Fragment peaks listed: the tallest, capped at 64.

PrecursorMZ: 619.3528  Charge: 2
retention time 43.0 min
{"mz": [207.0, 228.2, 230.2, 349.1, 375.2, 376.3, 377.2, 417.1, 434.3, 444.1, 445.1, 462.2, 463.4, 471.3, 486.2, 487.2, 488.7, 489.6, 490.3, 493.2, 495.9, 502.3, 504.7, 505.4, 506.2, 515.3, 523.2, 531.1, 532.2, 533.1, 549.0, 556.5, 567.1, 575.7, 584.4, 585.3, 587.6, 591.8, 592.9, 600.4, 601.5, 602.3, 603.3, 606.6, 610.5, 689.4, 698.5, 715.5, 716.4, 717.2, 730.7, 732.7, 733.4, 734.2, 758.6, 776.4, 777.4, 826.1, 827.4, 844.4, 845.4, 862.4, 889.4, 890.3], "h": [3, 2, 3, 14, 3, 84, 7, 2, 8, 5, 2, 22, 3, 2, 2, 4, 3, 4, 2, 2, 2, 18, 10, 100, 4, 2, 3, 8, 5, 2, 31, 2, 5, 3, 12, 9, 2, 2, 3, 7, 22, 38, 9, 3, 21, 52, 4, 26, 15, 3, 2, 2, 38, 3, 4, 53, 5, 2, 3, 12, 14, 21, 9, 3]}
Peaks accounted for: y1+ +K[+229.1629] (376.3), y2+ +E (505.4), y4+ +AL (689.4), y5+ +S (776.4), y6+ +L (889.4), y7++ +N (502.3), b3+ +SFN (349.1), b4+ +L (462.2), b7+ +SAL (733.4), b8+ +E (862.4), y2-H2O+ (487.2), y3-H2O+ (600.4), b4-H2O+ (444.1), b5-H2O+ (531.1), b6-H2O+ (602.3), b8-H2O+ (844.4), b8-NH3+ (845.4), a2+ (207.0), parent-H2O++ (610.5), y1+ iso1 (377.2), b4+ iso1 (463.4), y2+ iso1 (506.2), b6-H2O+ iso1 (603.3), b7+ iso1 (734.2), y5+ iso1 (777.4), y6+ iso1 (890.3)
Candidate: SFNLSALEK[+229.1629]
Estimated probability: 99%
Modifications: a TMT 6/10/11-plex tag on K9
Formula: C53[13C]4H93N12[15N]O17
Monoisotopic mass: 1236.6917 Da
Error: -0.5 ppm
Explained intensity: 72%
Bonds covered: 6 of 8
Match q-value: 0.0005
Neutral mass: 1236.691 Da
Order not shown by the fragments: S1-F2, A6-L7

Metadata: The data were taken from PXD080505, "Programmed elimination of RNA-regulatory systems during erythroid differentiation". The study's record names Homo sapiens and Mus musculus. Conditions of this sample: material: sorted blood reticulocytes; method: TMT multiplexed, SPS-MS3 with FAIMS; fraction: BPRP fraction 04. The proteins were cleaved with trypsin. Fragmentation: CID. Fragments were measured at unit resolution, so match them within 0.5 m/z.